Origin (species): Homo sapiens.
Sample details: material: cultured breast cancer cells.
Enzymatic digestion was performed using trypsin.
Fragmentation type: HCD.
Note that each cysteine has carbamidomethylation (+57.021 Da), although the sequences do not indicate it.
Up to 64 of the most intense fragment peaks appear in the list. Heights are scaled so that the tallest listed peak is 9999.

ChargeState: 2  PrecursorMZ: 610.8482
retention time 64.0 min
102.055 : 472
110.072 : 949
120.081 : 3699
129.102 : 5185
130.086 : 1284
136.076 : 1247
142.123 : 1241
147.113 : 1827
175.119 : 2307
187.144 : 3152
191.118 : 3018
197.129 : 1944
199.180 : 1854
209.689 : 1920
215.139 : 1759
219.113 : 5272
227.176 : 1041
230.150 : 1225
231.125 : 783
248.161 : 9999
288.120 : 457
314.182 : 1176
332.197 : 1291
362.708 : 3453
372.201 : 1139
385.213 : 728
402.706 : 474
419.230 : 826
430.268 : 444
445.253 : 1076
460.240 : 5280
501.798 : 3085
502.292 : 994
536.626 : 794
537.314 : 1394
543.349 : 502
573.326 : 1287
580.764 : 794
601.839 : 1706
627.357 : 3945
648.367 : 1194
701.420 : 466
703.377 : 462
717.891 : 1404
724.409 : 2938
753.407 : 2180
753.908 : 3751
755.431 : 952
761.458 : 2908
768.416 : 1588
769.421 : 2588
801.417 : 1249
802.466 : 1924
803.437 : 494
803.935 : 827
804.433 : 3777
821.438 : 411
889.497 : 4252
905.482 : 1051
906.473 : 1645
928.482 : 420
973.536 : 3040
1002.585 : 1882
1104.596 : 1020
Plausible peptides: {"FALSTKIPDTK": 0.99}
Modifications: none
Matched intensity: 51%
Bond coverage: 9 of 10
Source protein: Mitogen-activated protein kinase kinase kinase kinase 2 (MAP4K2, Q12851)
Protein's organism: Homo sapiens
Measured neutral mass: 1219.682 Da
Residues the ladder does not order: P8-D9
Peak annotations:
mz,ion
147.11,y1
248.16,y2
460.24,y4
573.33,y5
701.42,y6
802.47,y7
889.50,y8
445.25,y8^2
1002.59,y9
501.80,y9^2
537.31,y10^2
219.11,b2
332.20,b3
419.23,b4
648.37,b6
761.46,b7
973.54,b9
129.10,y1-H2O
130.09,y1-NH3
230.15,y2-H2O
191.12,a2
601.84,prec-H2O^2
430.27,int LSTK
120.08,immonium F